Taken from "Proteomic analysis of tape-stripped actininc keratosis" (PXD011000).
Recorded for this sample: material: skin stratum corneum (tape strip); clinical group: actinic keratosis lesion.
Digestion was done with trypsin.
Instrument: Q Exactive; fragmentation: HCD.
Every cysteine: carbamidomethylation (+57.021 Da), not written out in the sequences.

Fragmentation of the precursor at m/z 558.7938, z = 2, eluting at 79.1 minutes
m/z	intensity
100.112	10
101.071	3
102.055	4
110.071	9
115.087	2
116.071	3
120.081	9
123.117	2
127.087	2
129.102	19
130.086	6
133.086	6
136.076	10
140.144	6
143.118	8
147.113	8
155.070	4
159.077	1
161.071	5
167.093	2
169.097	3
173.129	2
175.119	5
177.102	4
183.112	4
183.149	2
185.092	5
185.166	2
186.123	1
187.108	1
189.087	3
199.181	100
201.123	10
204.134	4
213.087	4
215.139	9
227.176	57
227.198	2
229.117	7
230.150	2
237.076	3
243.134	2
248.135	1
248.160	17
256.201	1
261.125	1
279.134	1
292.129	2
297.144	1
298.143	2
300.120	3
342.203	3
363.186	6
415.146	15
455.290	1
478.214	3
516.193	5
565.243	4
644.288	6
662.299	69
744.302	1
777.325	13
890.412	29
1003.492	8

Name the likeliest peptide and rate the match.
  ILLDPSDDTK - 99%

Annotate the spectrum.
147.11 y1, 248.16 y2, 363.19 y3, 478.21 y4, 565.24 y5, 662.30 y6, 777.33 y7, 890.41 y8, 1003.49 y9, 227.18 b2, 455.29 b4, 129.10 y1-H2O, 130.09 y1-NH3, 230.15 y2-H2O, 644.29 y6-H2O, 199.18 a2, 185.09 PS internal, 201.12 LD-CO internal, 213.09 DP internal, 229.12 LD internal, 300.12 DPS internal, 342.20 LLD internal, 415.15 DPSD internal, 516.19 PSDDT internal